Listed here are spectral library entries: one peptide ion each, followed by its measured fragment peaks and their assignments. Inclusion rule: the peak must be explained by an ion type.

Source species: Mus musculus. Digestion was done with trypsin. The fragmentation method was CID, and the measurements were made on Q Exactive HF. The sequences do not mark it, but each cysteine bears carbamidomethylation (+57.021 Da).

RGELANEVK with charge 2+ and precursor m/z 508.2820
-----
	315.179 , 0.037 [a3]
	343.173 , 0.041 [b3]
	357.216 , 0.015 [y3-H2O]
	375.222 , 0.020 [y3]
	439.234 , 0.024 [b4-NH3]
	456.256 , 0.083 [b4]
	489.262 , 0.057 [y4]
	499.270 , 0.039 [p-H2O 2+]
	499.298 , 0.058 [a5]
	527.293 , 0.148 [b5]
	613.345 , 0.047 [a6]
	624.310 , 0.056 [b6-NH3]
	641.334 , 0.436 [b6]
	673.398 , 0.012 [y6]
	742.386 , 0.408 [a7]
	753.354 , 0.070 [b7-NH3]
	770.381 , 0.703 [b7]
	841.455 , 0.119 [y8-H2O]
	869.449 , 0.183 [b8]
	1015.552 , 1.000 [p]
-----
Probability: 99%